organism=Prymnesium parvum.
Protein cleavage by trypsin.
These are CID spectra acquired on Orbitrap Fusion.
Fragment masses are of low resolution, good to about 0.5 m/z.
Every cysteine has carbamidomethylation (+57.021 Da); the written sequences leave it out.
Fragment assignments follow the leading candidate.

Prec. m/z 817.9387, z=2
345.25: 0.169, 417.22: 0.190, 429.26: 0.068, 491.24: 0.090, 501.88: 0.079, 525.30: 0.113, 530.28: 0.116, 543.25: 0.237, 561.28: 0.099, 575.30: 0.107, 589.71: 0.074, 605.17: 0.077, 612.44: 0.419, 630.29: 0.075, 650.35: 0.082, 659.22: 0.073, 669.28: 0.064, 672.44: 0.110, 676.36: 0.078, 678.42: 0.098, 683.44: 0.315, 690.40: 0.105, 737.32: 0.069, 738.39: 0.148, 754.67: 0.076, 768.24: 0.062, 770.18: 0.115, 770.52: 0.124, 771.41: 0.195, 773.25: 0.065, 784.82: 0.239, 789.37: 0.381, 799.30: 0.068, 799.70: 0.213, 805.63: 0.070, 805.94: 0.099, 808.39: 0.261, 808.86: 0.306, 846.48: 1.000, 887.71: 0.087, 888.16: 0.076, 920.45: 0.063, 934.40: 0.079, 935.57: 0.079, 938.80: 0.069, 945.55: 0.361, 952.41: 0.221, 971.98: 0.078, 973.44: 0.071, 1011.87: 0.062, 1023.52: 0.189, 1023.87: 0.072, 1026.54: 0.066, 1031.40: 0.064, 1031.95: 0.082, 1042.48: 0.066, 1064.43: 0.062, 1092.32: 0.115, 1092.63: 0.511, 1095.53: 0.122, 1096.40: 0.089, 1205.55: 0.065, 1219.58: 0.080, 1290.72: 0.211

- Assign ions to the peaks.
  345.25 -> y3 | 525.30 -> b6-H2O | 543.25 -> b6 | 612.44 -> y6 | 672.44 -> b7-H2O | 683.44 -> y7 | 690.40 -> b7 | 771.41 -> b8-H2O | 789.37 -> b8 | 808.86 -> p-H2O^2 | 846.48 -> y8 | 934.40 -> b9-H2O | 945.55 -> y9 | 952.41 -> b9 | 1023.52 -> b10 | 1092.63 -> y10 | 1219.58 -> b12 | 1290.72 -> b13

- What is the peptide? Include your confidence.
  LDSGGLFVYAPVAPTK
Probability: 99%
Other possibilities: -

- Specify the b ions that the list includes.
  b6, b7, b8, b9, b10, b12 and b13.

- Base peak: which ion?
  At m/z 846.48: y8, corresponding to the last 8 residues (YAPVAPTK), charge 1+.

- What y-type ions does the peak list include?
  y3, y6, y7, y8, y9 and y10.